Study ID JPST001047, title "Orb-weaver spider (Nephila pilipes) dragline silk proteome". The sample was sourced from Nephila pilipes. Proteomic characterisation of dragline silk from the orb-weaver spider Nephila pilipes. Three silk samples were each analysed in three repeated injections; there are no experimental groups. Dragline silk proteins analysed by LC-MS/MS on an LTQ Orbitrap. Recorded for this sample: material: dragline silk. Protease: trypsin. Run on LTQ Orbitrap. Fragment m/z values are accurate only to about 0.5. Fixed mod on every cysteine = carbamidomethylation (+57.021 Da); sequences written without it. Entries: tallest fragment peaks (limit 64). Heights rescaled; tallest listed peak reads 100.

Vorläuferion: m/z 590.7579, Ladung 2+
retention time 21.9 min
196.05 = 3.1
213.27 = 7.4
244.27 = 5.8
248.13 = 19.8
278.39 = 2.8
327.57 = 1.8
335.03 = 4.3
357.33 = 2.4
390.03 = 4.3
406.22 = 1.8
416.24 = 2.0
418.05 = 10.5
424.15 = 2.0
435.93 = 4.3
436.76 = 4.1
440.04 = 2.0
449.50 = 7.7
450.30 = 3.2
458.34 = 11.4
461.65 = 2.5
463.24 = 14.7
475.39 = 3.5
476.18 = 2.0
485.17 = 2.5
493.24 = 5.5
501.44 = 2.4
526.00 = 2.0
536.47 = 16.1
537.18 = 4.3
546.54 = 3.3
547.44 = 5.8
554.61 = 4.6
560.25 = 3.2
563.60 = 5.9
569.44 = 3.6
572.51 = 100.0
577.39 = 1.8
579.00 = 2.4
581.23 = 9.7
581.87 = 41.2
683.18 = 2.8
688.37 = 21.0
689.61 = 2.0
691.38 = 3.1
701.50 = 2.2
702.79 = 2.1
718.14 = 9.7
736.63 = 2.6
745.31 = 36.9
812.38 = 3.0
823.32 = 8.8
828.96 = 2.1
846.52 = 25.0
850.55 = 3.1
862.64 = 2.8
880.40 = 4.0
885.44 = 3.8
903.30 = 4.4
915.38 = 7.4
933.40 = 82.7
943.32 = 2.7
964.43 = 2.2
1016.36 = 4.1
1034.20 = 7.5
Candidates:
  SCSTGPQGQMK (99%)
Molecular formula: C45H77N15O18S2 | Monoisotopic mass: 1179.5012 Da | Share of listed intensity explained: 52% | Cleavages seen: 7 of 10 | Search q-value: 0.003 | Protein: Uncharacterized protein (NCL1_55217, A0A8X6NGN0) | Protein positions: 80-90
Marked peaks: b2 = 248.13; b3 = 335.03; y3 = 406.22; b4-H2O = 418.05; y9-H2O(2+) = 458.34; y4 = 463.24; b5 = 493.24; parent-H2O(2+) = 581.87; y6 = 688.37; b7 = 718.14; y7 = 745.31; y8 = 846.52; b9-H2O = 885.44; b9 = 903.30; y9-H2O = 915.38; y9 = 933.40; b10-H2O = 1016.36